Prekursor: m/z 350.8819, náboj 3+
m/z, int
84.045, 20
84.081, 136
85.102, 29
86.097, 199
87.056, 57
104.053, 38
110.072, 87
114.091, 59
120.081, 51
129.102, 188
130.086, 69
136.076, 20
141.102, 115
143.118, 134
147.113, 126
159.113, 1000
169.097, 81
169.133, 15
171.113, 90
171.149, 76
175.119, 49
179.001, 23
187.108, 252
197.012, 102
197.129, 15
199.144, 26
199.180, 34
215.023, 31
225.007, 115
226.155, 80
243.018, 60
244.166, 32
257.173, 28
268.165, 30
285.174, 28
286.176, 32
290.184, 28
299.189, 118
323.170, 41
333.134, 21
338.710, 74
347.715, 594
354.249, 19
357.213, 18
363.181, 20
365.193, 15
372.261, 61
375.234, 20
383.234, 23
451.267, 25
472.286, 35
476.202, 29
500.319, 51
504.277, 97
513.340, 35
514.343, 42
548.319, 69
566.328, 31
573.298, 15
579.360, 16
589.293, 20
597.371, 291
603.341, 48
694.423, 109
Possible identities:
#1 SVVAPPGAPKK (very strong, 99%)
Modifications: none | Intensity explained: 68% | Bond coverage: 7 of 10 | Protein match: Eukaryotic peptide chain release factor GTP-binding subunit ERF3A (GSPT1, P15170) | Location: 62-72
What each peak is: 147.113 (y1), 372.261 (y3), 500.319 (y5), 597.371 (y6), 299.189 (y6 2+), 694.423 (y7), 347.715 (y7 2+), 383.234 (y8 2+), 187.108 (b2), 286.176 (b3), 357.213 (b4), 129.102 (y1-H2O), 130.086 (y1-NH3), 354.249 (y3-H2O), 169.097 (b2-H2O), 268.165 (b3-H2O), 159.113 (a2), 143.118 (VA-CO internal), 171.113 (VA internal), 171.149 (VV-CO internal), 199.144 (VV internal), 226.155 (PK internal), 323.170 (APPG internal), 451.267 (PGAPK internal), 548.319 (PPGAPK internal), 84.081 (immonium K-NH3)

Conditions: The study covers Homo sapiens and Mus musculus. Digestion enzyme: trypsin. Data acquired on Q Exactive.